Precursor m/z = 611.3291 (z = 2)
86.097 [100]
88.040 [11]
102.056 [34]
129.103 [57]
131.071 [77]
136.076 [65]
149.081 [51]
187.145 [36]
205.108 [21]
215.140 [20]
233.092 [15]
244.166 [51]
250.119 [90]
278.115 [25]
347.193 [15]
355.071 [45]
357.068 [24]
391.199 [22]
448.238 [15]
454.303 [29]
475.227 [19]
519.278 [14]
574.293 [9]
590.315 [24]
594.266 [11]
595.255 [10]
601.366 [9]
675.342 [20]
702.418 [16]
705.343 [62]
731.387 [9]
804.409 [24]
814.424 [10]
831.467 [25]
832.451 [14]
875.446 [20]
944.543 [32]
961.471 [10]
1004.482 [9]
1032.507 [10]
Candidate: NYLETFPLPK (0.99)
PTMs: none | Formula: C59H88N12O16 | Calculated monoisotopic mass: 1220.6441 Da | Precursor mass error: -0.4 ppm | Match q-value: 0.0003 | Source protein: Pre-mRNA-splicing factor CWF7, putative (PF3D7_0614400, C6KSY5) | Taxon: Plasmodium falciparum | Precursor neutral mass: 1220.644 Da | Residues the ladder does not order: N1-Y2, P7-L8, P9-K10
Explained peaks:
immonium L/I 86.097
immonium E 102.056
y1-H2O 129.103
immonium Y 136.076
y2 244.166
a2 250.119
b2 278.115
b3 391.199
y4 454.303
y5 601.366
y6 702.418
y7-NH3 814.424
y7 831.467
y8 944.543
b8-NH3 961.471

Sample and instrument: The specimen is from Plasmodium falciparum 3D7. The study identifies proteins associated with var virulence gene regulatory elements in Plasmodium falciparum by targeting a tagged, catalytically inactive Cas9 to var promoters or introns, cross-linking, and immunoprecipitating chromatin for label-free proteomics. A non-targeted dCas9 strain served as background control, with replicate immunoprecipitations per strain. Sample conditions: strain: 3D7. Peptides were generated by digestion with trypsin. Instrument: Q Exactive HF-X (fragmentation by HCD).